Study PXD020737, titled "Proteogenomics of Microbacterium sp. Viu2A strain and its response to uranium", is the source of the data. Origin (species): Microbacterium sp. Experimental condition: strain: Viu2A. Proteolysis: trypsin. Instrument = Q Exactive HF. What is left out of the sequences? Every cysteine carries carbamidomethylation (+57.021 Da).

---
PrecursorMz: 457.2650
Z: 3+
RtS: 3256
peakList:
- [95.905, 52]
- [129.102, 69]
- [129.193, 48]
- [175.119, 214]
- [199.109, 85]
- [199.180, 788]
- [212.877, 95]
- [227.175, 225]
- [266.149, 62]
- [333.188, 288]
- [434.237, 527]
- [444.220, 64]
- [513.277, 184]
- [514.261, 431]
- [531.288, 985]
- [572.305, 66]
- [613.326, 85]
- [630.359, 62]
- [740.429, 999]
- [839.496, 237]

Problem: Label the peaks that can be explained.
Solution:
| m/z | ion |
|---|---|
| 175.119 | y1 |
| 199.109 | PT internal |
| 199.180 | a2 |
| 227.175 | b2 |
| 266.149 | y5++ |
| 333.188 | y3 |
| 434.237 | y4 |
| 513.277 | y5-H2O |
| 514.261 | y5-NH3 |
| 531.288 | y5 |
| 572.305 | y10++ |
| 613.326 | y6-NH3 |
| 630.359 | y6 |
| 740.429 | b6 |
| 839.496 | b7 |

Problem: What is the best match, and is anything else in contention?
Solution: LILREDVPTTGR (almost certain, 99%)

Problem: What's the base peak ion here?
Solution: The peak at m/z 740.429 is b6: the first 6 residues (LILRED), charge 1+.

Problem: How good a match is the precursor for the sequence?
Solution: By calculation the m/z is 457.2648, which means an error of +0.5 ppm.

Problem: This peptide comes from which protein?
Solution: Cell division ATP-binding protein FtsE (ftsE, A0A4Y4B7T2, Microbacterium maritypicum), residues 48 to 59.

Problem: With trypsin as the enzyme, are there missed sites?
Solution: The peptide has 1, after R4.